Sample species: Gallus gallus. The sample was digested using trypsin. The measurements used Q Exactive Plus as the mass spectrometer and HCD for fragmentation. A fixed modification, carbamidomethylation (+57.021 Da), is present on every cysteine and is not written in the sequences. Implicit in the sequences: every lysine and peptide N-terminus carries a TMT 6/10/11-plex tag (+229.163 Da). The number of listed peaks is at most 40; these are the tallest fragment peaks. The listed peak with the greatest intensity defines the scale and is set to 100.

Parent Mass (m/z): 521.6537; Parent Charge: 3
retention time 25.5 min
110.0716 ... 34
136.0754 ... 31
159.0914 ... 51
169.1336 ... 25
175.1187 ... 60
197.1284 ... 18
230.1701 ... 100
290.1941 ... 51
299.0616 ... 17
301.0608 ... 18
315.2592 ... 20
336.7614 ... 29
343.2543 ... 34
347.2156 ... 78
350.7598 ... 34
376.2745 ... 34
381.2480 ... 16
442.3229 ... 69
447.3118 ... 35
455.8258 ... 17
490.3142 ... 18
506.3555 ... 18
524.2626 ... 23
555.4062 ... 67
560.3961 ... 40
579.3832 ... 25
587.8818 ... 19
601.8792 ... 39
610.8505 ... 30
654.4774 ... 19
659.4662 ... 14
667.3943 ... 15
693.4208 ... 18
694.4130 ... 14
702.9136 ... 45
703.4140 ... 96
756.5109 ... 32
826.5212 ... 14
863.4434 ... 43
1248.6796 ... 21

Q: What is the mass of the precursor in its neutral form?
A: A neutral mass of 1561.939 Da follows from (m/z − 1.00728) × 3.

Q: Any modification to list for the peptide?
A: The answer is no.

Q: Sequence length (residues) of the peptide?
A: Residue count: 8.

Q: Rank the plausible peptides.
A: {"LKPLEYWR": 0.99}

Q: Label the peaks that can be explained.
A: imm(Y) at 136.0754, imm(W) at 159.0914, y1 at 175.1187, cleaved tag at 230.1701, a1 at 315.2592, b1 at 343.2543, b2^2 at 350.7598, b4-NH3^2 at 447.3118, b4^2 at 455.8258, y3 at 524.2626, b6^2 at 601.8792, y7^2 at 610.8505, y6 at 863.4434